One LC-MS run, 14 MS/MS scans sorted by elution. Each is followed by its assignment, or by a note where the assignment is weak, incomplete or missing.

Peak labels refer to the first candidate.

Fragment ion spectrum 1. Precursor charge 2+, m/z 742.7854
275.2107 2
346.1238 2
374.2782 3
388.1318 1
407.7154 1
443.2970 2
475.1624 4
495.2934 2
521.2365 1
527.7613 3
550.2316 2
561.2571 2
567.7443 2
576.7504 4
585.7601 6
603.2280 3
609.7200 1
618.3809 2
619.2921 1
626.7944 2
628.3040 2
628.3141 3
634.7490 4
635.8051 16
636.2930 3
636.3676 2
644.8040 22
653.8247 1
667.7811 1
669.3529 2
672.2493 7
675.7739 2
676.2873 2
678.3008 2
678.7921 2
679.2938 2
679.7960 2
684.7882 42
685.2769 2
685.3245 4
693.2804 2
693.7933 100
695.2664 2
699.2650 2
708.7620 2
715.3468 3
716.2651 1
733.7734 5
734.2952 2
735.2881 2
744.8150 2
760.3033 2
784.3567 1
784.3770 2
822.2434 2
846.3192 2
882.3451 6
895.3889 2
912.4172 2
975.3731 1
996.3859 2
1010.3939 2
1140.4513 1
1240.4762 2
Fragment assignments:
275.2107: y2
374.2782: y3
628.3040: y5
715.3468: y6
882.3451: y7
1010.3939: y8
634.7490: y10^2+
699.2650: y11^2+
346.1238: b3
475.1624: b4
603.2280: b5
443.2970: y4-H3PO4
784.3567: y7-H3PO4
912.4172: y8-H3PO4
521.2365: y9-H3PO4^2+
585.7601: y10-H3PO4^2+
672.2493: b6-H3PO4
846.3192: b8-H3PO4
1240.4762: b11-H3PO4
693.7933: parent-H3PO4^2+
733.7734: parent-H2O^2+
Top hit: SEEEQS(+79.97)SSS(+79.97)VKK (prob. 80%); SEEEQS(+79.97)SS(+79.97)SVKK (prob. 10%); SEEEQSS(+79.97)SS(+79.97)VKK (prob. 5%)
The doubt is over which residue is modified.

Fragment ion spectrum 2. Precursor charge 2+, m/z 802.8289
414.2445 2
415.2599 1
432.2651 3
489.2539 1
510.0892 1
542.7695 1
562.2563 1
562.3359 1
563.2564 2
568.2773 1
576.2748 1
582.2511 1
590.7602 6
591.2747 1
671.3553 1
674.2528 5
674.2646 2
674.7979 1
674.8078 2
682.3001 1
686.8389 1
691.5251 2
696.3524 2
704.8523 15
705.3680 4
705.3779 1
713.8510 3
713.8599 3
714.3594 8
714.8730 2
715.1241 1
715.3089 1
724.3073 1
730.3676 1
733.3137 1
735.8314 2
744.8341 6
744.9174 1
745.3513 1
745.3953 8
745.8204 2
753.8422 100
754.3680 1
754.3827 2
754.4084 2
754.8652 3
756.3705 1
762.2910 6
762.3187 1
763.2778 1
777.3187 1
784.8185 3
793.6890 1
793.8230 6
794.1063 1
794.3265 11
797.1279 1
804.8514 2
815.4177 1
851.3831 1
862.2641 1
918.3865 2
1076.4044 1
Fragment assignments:
432.2651: y3
745.3953: y6
562.2563: y9^2+
590.7602: y10^2+
674.2528: y11^2+
582.2511: y10-NH3^2+
674.8078: y12-H3PO4^2+
762.2910: b8-H3PO4
753.8422: parent-H3PO4^2+
793.8230: parent-H2O^2+
794.3265: parent-NH3^2+
Top hit: ASVS(+79.97)GPNS(+79.97)PSETRR (prob. 85%)
PTMs: phosphorylation on S4 and phosphorylation on S8; Intensity explained: 59%; Cleavages seen: 5 of 13; Residues whose order the peaks leave open: A1-V3, P6-S8, P9-E11, T12-R14

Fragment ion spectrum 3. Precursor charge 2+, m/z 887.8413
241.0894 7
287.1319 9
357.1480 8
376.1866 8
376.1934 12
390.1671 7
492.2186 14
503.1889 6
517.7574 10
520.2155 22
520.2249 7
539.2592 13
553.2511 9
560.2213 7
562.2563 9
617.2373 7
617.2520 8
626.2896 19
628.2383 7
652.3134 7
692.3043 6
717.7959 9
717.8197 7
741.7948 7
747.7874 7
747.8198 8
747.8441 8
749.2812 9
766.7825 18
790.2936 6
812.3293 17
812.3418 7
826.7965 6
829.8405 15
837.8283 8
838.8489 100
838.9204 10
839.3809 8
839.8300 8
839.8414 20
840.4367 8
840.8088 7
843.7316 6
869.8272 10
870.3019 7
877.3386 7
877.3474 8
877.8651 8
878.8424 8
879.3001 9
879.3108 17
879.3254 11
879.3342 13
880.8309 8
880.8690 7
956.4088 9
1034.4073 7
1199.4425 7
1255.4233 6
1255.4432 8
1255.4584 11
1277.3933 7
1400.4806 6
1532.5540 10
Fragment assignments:
376.1934: y4
539.2592: y5
626.2896: y6
1255.4584: y13
628.2383: y13^2+
1532.5540: y16
766.7825: y16^2+
357.1480: b4
520.2155: b5
956.4088: y10-H3PO4
717.7959: y16-H3PO4^2+
503.1889: b5-NH3
617.2373: b7-NH3
877.3474: b10-H3PO4
492.2186: a5
838.8489: parent-H3PO4^2+
878.8424: parent-H2O^2+
879.3254: parent-NH3^2+
Top hit: NQGGYGGSSS(+79.97)SSSYGSGR (prob. 25%); NQGGYGGSSSSS(+79.97)SYGSGR (prob. 25%); NQGGYGGSS(+79.97)SSSSYGSGR (prob. 20%); NQGGYGGSSSS(+79.97)SSYGSGR (prob. 15%)
The doubt is over which residue is modified.

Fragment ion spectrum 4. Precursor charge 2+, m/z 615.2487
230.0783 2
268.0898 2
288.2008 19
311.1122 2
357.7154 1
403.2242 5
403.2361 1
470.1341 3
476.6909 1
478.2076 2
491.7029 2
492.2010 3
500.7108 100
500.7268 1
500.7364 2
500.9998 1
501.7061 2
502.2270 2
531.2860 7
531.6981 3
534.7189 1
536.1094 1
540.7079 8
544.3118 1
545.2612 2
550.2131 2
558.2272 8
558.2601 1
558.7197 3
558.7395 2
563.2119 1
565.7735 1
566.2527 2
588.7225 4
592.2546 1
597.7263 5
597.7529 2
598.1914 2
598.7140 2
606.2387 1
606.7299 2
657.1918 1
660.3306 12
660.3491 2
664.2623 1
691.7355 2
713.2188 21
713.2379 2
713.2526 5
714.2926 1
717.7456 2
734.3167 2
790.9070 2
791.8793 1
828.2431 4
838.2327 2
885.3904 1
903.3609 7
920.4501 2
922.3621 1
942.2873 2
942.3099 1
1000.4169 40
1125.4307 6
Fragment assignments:
288.2008: y2
403.2242: y3
531.2860: y4
660.3306: y5
903.3609: y6
1000.4169: y7
500.7108: y7^2+
558.2272: y8^2+
230.0783: b2
942.2873: b7
491.7029: y7-H2O^2+
492.2010: y7-NH3^2+
566.2527: parent-H3PO4^2+
606.2387: parent-H2O^2+
606.7299: parent-NH3^2+
470.1341: internal PY(+79.97)E
598.1914: internal PY(+79.97)EQ
713.2188: internal PY(+79.97)EQD
Top hit: NDPY(+79.97)EQDIR (prob. 99%)
PTMs: phosphorylation on Y4; Intensity explained: 71%; Cleavages seen: 7 of 8; Residues whose order the peaks leave open: I8-R9

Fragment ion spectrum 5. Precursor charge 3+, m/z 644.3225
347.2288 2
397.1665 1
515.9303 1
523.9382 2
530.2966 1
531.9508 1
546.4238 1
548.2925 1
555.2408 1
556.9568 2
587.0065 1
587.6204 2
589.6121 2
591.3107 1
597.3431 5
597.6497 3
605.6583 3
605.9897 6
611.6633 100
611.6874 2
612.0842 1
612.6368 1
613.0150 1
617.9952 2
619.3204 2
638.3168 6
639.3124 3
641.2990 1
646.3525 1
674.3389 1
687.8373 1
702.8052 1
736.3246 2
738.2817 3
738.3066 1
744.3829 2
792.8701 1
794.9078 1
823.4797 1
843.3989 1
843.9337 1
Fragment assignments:
347.2288: y3
597.3431: y11^2+
531.9508: y14^3+
587.6204: y15^3+
738.2817: b6
555.2408: b9^2+
736.3246: b13^2+
792.8701: b14^2+
843.3989: b15^2+
843.9337: b16-H3PO4^2+
611.6633: parent-H3PO4^3+
638.3168: parent-H2O^3+
Top hit: AVS(+79.97)REDSQRPGAHLTVK (prob. 90%)
PTMs: phosphorylation on S3; Intensity explained: 73%; Cleavages seen: 7 of 16; Residues whose order the peaks leave open: A1-V2, R4-D6, S7-R9, P10-H13, V16-K17

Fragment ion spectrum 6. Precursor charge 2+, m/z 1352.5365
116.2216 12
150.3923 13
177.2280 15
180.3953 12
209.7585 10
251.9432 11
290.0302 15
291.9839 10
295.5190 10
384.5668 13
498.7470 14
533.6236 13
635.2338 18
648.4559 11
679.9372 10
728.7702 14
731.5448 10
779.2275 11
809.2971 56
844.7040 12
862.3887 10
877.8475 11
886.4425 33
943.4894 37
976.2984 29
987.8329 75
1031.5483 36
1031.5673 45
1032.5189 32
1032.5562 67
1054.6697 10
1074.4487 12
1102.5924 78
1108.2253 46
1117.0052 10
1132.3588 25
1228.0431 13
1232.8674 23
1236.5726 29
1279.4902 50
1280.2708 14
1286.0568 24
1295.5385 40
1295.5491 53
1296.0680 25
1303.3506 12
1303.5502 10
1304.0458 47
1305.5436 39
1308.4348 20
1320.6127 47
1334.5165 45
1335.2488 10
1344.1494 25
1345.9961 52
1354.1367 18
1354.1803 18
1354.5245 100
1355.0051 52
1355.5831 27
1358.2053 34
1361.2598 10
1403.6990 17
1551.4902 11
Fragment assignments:
1031.5483: y9
1102.5924: y10
635.2338: b6
809.2971: b8
976.2984: b9
943.4894: y8-NH3
1132.3588: b11-H2O
1303.5502: parent-H3PO4^2+
Top hit: MAEESSSSS(+79.97)SSSS(+79.97)PTAATSQQQQLK (prob. 10%); MAEESSSSSS(+79.97)SSS(+79.97)PTAATSQQQQLK (prob. 5%); MAEESSSSSSSS(+79.97)S(+79.97)PTAATSQQQQLK (prob. 5%); MAEESSSS(+79.97)SSSSS(+79.97)PTAATSQQQQLK (prob. 5%)
The doubt is over which residue is modified.

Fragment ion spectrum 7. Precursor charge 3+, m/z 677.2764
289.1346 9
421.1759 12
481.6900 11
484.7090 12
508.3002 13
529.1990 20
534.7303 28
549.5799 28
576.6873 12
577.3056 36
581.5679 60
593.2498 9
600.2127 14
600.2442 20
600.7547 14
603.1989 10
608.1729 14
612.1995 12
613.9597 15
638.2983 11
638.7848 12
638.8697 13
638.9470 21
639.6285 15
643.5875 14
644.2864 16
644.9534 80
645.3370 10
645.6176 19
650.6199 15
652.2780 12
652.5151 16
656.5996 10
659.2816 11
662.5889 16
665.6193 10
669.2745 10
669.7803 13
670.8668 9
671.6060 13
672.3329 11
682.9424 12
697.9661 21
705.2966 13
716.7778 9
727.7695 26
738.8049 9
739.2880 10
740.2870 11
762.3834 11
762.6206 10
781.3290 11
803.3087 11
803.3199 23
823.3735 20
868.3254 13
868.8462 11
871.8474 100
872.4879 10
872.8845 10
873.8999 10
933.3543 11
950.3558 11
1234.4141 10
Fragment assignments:
577.3056: y5
481.6900: y8^2+
738.8049: y12^2+
803.3199: y13^2+
871.8474: y14^2+
581.5679: y14^3+
534.7303: b8^2+
600.2442: b9^2+
868.3254: b14-NH3^2+
933.3543: b15-H2O^2+
671.6060: parent-NH3^3+
Top hit: TWHERDQDMSS(+79.97)PTTMK (prob. 65%); TWHERDQDMS(+79.97)SPTTMK (prob. 20%)
The doubt is over which residue is modified.

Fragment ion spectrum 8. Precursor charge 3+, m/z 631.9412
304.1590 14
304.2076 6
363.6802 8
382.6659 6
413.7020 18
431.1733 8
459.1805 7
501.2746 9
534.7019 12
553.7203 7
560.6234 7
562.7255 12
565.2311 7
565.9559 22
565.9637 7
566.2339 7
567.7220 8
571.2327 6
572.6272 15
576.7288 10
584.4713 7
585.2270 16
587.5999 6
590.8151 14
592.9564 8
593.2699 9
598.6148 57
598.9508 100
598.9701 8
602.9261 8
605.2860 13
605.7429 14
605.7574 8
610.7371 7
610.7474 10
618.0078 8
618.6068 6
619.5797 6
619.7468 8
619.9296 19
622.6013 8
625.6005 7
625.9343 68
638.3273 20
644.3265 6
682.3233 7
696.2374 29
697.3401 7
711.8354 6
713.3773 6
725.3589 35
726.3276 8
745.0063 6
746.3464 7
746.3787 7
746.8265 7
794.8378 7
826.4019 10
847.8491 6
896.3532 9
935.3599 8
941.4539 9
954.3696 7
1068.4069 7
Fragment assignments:
638.3273: y5
725.3589: y6
826.4019: y7
413.7020: y7^2+
565.2311: y14^3+
602.9261: y15^3+
696.2374: b5
896.3532: b7
1068.4069: b9
534.7019: b9^2+
585.2270: b10^2+
935.3599: b8-H2O
619.7468: b11-H2O^2+
625.9343: parent-H2O^3+
Top hit: SLY(+79.97)HDISGDTSGDYRK (prob. 85%)
PTMs: phosphorylation on Y3; Intensity explained: 31%; Cleavages seen: 7 of 15; Residues whose order the peaks leave open: Y3-D5, I6-S7, G8-D9, G12-K16

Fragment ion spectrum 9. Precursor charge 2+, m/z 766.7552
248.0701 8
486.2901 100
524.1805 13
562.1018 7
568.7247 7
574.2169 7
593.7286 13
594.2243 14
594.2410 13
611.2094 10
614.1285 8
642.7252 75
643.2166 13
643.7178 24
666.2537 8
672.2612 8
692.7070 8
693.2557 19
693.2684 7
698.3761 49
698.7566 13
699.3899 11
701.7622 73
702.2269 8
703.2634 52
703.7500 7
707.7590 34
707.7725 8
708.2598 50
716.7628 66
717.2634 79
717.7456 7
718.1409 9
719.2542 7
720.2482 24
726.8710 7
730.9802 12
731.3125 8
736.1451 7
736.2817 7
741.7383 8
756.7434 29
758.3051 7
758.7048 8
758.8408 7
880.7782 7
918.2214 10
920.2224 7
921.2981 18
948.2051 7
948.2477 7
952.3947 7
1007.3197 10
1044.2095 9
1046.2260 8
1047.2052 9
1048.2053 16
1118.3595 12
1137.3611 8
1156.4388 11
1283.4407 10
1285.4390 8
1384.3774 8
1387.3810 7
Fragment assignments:
1285.4390: y11
643.2166: y11^2+
248.0701: b2
611.2094: y5-H2O
594.2410: y11-H3PO4^2+
Top hit: SC(+57.02)PSFS(+79.97)ASS(+79.97)EGTR (prob. 10%); SC(+57.02)PSFS(+79.97)ASSEGT(+79.97)R (prob. 10%); SC(+57.02)PSFSASS(+79.97)EGT(+79.97)R (prob. 10%); SC(+57.02)PSFSAS(+79.97)S(+79.97)EGTR (prob. 5%)
The doubt is over which residue is modified.

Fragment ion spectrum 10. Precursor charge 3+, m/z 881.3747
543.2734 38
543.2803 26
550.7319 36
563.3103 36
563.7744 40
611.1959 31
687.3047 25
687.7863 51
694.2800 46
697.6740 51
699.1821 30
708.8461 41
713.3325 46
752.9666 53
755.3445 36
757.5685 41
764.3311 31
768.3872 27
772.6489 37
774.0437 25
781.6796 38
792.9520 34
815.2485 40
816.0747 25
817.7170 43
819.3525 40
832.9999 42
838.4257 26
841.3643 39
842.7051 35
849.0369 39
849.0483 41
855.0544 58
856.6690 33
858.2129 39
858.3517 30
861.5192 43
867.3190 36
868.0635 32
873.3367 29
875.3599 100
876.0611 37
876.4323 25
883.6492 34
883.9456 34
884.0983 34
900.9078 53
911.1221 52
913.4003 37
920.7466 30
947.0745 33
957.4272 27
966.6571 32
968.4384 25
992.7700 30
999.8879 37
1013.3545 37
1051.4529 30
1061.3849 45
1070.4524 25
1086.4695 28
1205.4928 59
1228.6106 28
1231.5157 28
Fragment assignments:
563.3103: y5
563.7744: y10^2+
841.3643: y15^2+
913.4003: y8-NH3
764.3311: y14-NH3^2+
875.3599: parent-H2O^3+
Top hit: RTSY(+79.97)EPFHPGPS(+79.97)PVDHDSLESK (prob. 35%)

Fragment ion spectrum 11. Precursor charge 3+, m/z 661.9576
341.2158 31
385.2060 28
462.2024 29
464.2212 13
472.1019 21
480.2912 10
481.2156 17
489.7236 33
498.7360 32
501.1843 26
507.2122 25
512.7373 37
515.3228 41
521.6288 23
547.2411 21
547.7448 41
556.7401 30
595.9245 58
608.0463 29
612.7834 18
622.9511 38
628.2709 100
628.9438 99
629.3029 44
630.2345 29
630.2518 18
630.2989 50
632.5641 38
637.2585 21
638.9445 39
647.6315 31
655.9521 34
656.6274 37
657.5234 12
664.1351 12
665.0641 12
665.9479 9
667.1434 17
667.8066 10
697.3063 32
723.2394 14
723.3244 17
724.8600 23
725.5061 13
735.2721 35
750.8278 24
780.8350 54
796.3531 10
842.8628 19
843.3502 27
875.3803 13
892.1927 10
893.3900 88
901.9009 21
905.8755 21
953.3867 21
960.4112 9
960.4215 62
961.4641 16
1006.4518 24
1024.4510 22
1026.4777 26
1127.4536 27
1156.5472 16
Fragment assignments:
515.3228: y4
960.4215: y7
1156.5472: y9
842.8628: y12^2+
893.3900: y13^2+
595.9245: y13^3+
1024.4510: b8
512.7373: b8^2+
735.2721: b11^2+
1006.4518: b8-H2O
547.2411: b9-H2O^2+
629.3029: parent-H3PO4^3+
655.9521: parent-H2O^3+
501.1843: internal TY(+79.97)R
630.2345: internal TY(+79.97)RE
Top hit: TPTY(+79.97)REPVSDY(+79.97)QVLR (prob. 90%)
PTMs: phosphorylation on Y4 and phosphorylation on Y11; Intensity explained: 30%; Cleavages seen: 5 of 14; Residues whose order the peaks leave open: T1-P2, Y4-E6, P7-V8, S9-Y11, Q12-R15

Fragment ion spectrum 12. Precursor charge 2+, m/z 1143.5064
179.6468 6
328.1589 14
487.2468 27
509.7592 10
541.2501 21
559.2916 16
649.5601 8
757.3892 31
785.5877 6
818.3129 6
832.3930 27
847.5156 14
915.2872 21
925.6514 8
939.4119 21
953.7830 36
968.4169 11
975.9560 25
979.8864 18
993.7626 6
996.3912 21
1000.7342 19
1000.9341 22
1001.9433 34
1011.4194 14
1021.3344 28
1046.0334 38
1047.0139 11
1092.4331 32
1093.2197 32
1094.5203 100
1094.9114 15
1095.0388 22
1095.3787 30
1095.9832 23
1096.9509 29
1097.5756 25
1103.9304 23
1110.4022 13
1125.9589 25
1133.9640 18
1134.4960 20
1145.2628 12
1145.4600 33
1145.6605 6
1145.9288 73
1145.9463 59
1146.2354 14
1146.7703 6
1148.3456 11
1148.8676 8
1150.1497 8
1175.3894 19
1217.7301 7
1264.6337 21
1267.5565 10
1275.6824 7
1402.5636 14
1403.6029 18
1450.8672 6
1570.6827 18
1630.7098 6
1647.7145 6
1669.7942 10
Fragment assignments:
559.2916: y5
968.4169: y8
1011.4194: b9
1264.6337: y12-H3PO4
1094.5203: parent-H3PO4^2+
1134.4960: parent-H2O^2+
Top hit: S(+79.97)DSQQAVKSPPLLES(+79.97)PDATR (prob. 40%); SDSQQAVKS(+79.97)PPLLES(+79.97)PDATR (prob. 15%); TGGGGS(+79.97)QGSFPGPRGSGSGASRER (prob. 10%)

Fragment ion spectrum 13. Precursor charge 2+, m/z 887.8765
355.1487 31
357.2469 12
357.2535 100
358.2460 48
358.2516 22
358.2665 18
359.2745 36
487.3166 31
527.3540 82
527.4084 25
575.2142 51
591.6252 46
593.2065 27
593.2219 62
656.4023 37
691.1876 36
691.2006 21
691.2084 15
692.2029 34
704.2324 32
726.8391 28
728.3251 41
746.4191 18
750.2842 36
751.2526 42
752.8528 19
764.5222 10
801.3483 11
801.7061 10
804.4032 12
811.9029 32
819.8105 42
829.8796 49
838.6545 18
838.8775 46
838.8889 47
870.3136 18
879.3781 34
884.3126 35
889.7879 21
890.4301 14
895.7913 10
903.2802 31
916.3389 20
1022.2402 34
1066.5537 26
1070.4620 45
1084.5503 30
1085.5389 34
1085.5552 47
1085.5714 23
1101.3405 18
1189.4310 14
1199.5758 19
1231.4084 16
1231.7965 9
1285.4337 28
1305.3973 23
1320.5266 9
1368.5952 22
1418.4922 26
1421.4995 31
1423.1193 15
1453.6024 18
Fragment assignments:
357.2469: y3
527.3540: y5
656.4023: y6
1084.5503: y10
1199.5758: y11
1453.6024: y13
691.2006: b6
903.2802: b8
1305.3973: b12
1418.4922: b13
1066.5537: y10-H2O
593.2219: b6-H3PO4
1101.3405: b10-H2O
1320.5266: b13-H3PO4
838.8889: parent-H3PO4^2+
879.3781: parent-NH3^2+
Top hit: SSFS(+79.97)SDPDESEGIPLK (prob. 50%); SSFSS(+79.97)DPDESEGIPLK (prob. 30%); S(+79.97)SFSSDPDESEGIPLK (prob. 10%); SS(+79.97)FSSDPDESEGIPLK (prob. 5%)
The doubt is over which residue is modified.

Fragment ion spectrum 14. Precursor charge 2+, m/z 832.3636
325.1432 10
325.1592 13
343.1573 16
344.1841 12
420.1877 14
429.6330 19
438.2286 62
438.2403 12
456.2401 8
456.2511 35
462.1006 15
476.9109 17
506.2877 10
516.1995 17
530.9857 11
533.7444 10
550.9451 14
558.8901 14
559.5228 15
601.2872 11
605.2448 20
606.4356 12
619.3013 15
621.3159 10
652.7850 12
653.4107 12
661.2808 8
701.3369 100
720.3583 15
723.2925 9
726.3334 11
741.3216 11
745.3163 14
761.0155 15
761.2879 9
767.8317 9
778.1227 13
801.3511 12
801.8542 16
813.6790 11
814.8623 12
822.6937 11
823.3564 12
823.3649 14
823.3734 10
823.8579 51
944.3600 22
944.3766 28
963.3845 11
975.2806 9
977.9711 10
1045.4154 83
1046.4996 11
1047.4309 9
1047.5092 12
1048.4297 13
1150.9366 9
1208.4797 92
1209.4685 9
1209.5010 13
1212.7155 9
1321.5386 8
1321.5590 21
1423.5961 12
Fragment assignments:
701.3369: y5
944.3600: y6
1045.4154: y7
1208.4797: y8
1321.5590: y9
661.2808: y9^2+
343.1573: b4
456.2401: b5
619.3013: b6
720.3583: b7
963.3845: b8
438.2403: b5-H2O
601.2872: b6-H2O
823.3564: parent-H2O^2+
823.8579: parent-NH3^2+
Top hit: (+42.01)-AAGTLYTY(+79.97)PENWR (prob. 90%)
PTMs: acetylation on the N-terminus and phosphorylation on Y8; Intensity explained: 41%; Cleavages seen: 5 of 12; Residues whose order the peaks leave open: A1-T4, P9-R13

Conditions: Sample species: Homo sapiens. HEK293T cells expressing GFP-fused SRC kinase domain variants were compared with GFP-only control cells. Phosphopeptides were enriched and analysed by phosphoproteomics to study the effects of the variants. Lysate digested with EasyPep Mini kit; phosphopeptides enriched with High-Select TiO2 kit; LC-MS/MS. The sample: strain: HEK293T; material: cell lysate; extract: TiO2 phosphopeptide enrichment. Protease for the digest: trypsin.